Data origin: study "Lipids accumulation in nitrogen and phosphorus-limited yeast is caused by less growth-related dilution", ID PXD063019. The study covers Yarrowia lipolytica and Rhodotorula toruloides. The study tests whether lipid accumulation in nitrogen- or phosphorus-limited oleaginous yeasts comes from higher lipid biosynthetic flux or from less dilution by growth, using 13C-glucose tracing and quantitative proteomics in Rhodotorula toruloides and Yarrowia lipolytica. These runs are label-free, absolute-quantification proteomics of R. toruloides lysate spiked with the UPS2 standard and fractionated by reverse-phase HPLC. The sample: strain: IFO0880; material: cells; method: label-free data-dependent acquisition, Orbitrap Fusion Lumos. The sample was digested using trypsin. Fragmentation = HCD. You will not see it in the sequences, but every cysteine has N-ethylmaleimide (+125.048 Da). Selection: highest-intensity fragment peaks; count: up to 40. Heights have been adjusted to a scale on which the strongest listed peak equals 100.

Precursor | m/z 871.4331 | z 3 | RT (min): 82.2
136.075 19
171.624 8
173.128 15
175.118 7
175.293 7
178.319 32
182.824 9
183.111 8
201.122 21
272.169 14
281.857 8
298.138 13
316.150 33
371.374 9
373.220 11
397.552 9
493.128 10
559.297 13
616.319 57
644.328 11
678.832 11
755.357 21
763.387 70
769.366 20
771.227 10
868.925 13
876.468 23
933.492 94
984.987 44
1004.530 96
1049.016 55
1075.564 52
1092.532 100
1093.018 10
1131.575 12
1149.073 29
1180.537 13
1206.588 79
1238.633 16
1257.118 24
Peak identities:
175.118  y1 +R
272.169  y2 +P
373.220  y3 +T
559.297  y4 +W
616.319  y5 +G
763.387  y6 +F
876.468  y7 +L
933.492  y8 +G
1004.530  y9 +A
1075.564  y10 +A
1238.633  y11 +Y
984.987  y18^2
1049.016  y20^2 +GA
1092.532  y21^2 +S
1149.073  y22^2 +L
1206.588  y23^2 +D
1257.118  y24^2 +T
201.122  b2 +VT
316.150  b3 +D
644.328  b7
1131.575  b12
769.366  b15^2 +DQY
183.111  b2-H2O
298.138  b3-H2O
678.832  b14-H2O^2
173.128  a2
136.075  Y immonium
Ranked matches:
  VTDLSGAPHGPVDQYAAGLFGWTPR (high)
PTMs: none; Formula: C119H174N32O35; Calculated mass: 2611.2819 Da; Precursor mass error: -1.7 ppm; Explained intensity: 86%; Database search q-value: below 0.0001; Observed mass: 2611.277 Da; Termini: one end was not made by the enzyme